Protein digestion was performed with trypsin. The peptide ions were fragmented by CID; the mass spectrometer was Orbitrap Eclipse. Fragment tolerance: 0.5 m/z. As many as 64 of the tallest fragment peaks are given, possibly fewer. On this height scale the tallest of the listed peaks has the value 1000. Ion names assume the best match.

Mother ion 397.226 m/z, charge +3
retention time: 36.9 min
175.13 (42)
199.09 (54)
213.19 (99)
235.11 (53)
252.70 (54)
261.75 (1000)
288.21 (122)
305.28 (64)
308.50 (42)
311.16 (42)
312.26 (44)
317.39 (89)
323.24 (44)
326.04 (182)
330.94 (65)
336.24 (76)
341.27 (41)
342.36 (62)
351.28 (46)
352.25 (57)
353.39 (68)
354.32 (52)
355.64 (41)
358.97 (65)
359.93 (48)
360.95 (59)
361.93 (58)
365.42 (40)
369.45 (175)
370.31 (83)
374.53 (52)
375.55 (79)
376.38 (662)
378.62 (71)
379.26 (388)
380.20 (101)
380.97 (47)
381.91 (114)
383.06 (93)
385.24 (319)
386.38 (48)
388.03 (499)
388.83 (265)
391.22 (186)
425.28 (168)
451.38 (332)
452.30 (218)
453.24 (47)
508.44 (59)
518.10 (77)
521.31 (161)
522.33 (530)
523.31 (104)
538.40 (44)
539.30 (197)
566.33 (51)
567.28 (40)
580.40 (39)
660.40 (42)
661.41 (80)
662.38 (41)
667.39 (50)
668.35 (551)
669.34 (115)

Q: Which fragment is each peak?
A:
175.13  y1
213.19  y3²⁺
261.75  y4²⁺
288.21  y2
317.39  y5-H2O²⁺
391.22  precursor-H2O³⁺
425.28  y3
521.31  b2-H2O
522.33  y4
523.31  y4+i
539.30  b2
668.35  b3
669.34  b3+i

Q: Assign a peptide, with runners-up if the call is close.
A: {"(+304.21)-FSEPHLR": "near certain, 99%"}

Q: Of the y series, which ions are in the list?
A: y1, y2, y3 and y4.

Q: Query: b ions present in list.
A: b2 and b3.

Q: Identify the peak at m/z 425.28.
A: m/z 425.28 = y3; the last 3 residues (HLR), charge 1+.

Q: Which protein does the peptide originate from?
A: GPI-N-acetylgalactosamine transferase PGAP4 (PGAP4, Q9BRR3), residues 232 to 238.